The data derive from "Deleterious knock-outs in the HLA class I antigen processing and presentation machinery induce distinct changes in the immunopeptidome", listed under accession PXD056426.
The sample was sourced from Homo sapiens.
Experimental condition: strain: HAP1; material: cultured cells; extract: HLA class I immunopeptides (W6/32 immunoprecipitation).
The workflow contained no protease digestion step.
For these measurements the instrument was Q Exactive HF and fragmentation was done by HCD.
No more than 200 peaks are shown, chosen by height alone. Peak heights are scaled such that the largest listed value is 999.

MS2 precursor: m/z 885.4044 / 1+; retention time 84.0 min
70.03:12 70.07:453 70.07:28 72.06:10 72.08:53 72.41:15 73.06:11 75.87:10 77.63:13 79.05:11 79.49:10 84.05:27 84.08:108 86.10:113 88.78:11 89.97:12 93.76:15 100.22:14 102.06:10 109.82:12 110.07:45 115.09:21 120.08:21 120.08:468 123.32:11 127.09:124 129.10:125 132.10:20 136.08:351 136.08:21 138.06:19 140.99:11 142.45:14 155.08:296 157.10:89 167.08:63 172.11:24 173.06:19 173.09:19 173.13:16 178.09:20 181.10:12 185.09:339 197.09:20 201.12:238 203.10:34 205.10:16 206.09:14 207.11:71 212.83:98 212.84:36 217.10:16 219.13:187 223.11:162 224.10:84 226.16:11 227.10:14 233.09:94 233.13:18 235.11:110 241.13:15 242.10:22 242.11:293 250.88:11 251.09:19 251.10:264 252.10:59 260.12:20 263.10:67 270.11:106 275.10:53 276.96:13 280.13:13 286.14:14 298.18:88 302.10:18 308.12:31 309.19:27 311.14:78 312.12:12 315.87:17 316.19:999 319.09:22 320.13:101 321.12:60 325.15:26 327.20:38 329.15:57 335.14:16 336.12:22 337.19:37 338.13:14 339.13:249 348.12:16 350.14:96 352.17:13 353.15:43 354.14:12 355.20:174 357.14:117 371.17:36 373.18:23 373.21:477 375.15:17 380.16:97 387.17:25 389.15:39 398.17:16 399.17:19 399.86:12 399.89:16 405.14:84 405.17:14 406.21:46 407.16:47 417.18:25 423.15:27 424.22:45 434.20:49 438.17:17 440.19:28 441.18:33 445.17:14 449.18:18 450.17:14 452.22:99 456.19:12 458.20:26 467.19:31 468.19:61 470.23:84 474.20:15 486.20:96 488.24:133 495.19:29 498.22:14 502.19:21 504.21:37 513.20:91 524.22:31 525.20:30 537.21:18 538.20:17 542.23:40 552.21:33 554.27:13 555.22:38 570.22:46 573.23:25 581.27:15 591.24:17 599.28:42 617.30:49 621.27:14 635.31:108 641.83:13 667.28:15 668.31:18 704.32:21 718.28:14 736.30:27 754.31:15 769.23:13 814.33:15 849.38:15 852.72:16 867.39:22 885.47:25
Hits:
* YSFDGPSL: 99%
Monoisotopic mass: 884.3916 Da; Share of listed intensity explained: 65%; Bonds covered: 6 of 7; Source protein: Zinc finger SWIM domain-containing protein 4 (ZSWIM4, Q9H7M6); Taxon: Homo sapiens; Precursor neutral mass: 884.397 Da
Peaks accounted for: 316.19 y3, 373.21 y4, 120.08 immonium F, 70.07 immonium P, 136.08 immonium Y, 185.09 internal PS, 155.08 internal GP, 242.11 internal GPS, 251.10 b2, 201.12 y2-H2O, 219.13 y2, 355.20 y4-H2O, 223.11 a2, 488.24 y5, 127.09 internal GP-CO, 357.14 internal DGPS, 86.10 immonium L/I, 235.11 internal SF, 635.31 y6, 270.11 internal DGP, 320.13 internal FDG, 350.14 internal SFD, 513.20 b4, 157.10 internal PS-CO, 298.18 y3-H2O, 224.10 internal GPS-H2O, 470.23 y5-H2O, 207.11 internal SF-CO, 263.10 internal FD, 167.08 internal PS-H2O, 617.30 y6-H2O, 407.16 internal SFDG, 570.22 b5, 542.23 a5, 552.21 b5-H2O, 495.19 b4-H2O, 736.30 b7-H2O, 417.18 internal FDGP, 867.39 precursor-H2O, 132.10 y1, 173.06 internal DG, 217.10 internal SF-H2O, 398.17 b3, 667.28 b6, 754.31 b7